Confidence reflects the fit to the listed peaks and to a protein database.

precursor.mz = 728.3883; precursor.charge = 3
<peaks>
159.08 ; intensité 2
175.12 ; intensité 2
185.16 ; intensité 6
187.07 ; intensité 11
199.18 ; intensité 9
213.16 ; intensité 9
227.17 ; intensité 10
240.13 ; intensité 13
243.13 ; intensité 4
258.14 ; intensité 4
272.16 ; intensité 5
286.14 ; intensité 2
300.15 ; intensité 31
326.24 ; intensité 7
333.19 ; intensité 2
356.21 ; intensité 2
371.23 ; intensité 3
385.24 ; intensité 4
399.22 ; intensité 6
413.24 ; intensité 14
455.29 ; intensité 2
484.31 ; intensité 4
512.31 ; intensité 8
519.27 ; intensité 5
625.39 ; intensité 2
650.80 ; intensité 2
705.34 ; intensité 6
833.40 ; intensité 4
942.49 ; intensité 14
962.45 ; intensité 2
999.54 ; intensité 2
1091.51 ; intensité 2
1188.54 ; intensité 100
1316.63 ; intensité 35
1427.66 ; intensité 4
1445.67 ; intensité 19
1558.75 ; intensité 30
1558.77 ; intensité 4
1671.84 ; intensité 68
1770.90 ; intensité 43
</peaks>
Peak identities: 159.08 a(2), 175.12 y(1), 185.16 internal LV-CO, 187.07 b(2), 199.18 internal IL-CO, 213.16 internal LV, 227.17 internal IL, 240.13 internal EK-H2O, 243.13 internal EI, 258.14 internal EK, 272.16 a(3), 300.15 b(3), 326.24 internal ILV, 333.19 y(3), 356.21 internal EIL, 385.24 a(4), 413.24 b(4), 455.29 internal EILV, 484.31 a(5), 512.31 b(5), 519.27 y(4), 625.39 b(6), 705.34 y(5), 833.40 y(6), 942.49 y(15)++, 962.45 y(7), 1188.54 y(9), 1316.63 y(10), 1427.66 y(11)-H2O, 1445.67 y(11), 1558.77 y(12), 1671.84 y(13), 1770.90 y(14)
Peptide: GEILVIIEKPEEQWWSAR
Match probability: 99%
Bond coverage: 14 of 17
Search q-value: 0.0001
From protein: Crk-like protein (CRKL, P46109)
Residues: 147-164
Taxon: Homo sapiens
Order not fixed by the main ion series: G1-E2, P10-E11, S16-A17

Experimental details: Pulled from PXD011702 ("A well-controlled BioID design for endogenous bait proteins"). Taxon: Homo sapiens. Sample conditions: strain: HCT116; material: cells; treatment: doxorubicin and biotin; dose: doxorubicin 1 µM; biotin 50 µM; time: 24 h; medium: McCoy's 5A with dialyzed FBS; extract: streptavidin enrichment of biotinylated proteins. The proteins were cleaved with trypsin. Spectrometer: Q Exactive. Note that fragments of known charge are reported as if singly charged.